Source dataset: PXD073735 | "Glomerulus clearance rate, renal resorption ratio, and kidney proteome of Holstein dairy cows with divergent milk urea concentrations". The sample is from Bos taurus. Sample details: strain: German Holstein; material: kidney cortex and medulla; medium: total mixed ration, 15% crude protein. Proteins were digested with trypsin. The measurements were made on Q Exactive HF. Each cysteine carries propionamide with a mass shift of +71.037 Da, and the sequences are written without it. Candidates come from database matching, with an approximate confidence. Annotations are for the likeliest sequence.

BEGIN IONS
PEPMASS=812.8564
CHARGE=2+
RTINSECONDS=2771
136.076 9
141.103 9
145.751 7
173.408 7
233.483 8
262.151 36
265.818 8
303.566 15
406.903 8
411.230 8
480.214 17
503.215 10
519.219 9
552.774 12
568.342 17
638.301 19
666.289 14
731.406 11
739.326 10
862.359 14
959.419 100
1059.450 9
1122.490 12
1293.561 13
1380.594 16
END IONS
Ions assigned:
* 262.151 = y2 +SR
* 862.359 = y7
* 959.419 = y8 +P
* 480.214 = y8++
* 1122.490 = y9 +Y
* 1293.561 = y11 +GN
* 1380.594 = y12 +S
* 739.326 = y13++ +P
* 503.215 = b5
* 666.289 = b6 +Y
* 519.219 = int. PSGNY
* 136.076 = immonium Y
Possible peptides:
1) FPSGNYPPCVDDSR, 99%
Modifications: only the fixed ones
Formula: C70H101N19O24S
Mass error: -0.3 ppm
Explained intensity: 65%
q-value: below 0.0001
Source protein: Glutathione S-transferase LANCL1 (LANCL1, F1MVX2)